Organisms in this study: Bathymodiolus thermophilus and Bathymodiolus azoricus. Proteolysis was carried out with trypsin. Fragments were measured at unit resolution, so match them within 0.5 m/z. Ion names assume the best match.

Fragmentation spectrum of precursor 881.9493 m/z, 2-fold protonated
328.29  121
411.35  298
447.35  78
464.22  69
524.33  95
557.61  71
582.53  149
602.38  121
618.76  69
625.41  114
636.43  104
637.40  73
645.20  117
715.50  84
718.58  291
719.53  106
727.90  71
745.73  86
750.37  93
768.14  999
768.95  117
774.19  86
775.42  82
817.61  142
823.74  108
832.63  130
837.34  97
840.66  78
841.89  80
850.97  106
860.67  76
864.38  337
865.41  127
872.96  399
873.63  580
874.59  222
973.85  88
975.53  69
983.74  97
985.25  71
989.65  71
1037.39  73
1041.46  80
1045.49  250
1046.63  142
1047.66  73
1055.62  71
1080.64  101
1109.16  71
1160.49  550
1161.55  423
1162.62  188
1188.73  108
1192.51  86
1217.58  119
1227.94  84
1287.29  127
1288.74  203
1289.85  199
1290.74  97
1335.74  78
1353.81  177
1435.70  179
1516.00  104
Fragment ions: 411.35 -> y3+, 524.33 -> y4+, 625.41 -> y5+, 873.63 -> y7+, 1045.49 -> y9+, 1160.49 -> y10+, 1288.74 -> y11+, 645.20 -> y11++, 1435.70 -> y12+, 768.14 -> y13++, 832.63 -> y14++, 328.29 -> b3+, 1037.39 -> b9+, 1516.00 -> b13+, 1335.74 -> b12-NH3+, 447.35 -> a4+, 718.58 -> b6+ or y12++, 872.96 -> precursor-H2O++, 874.59 -> y7+ M+1, 1046.63 -> y9+ M+1, 1161.55 -> y10+ M+1, 1289.85 -> y11+ M+1
Leading candidate: VEVFKDGDFTTIYTK
Estimated probability: 99%
Modified residues: none
Chemical formula: C82H123N17O26
Mass error: +0.9 ppm
Intensity explained: 57%
Backbone bonds with an ion: 12 of 14
Neutral mass: 1761.884 Da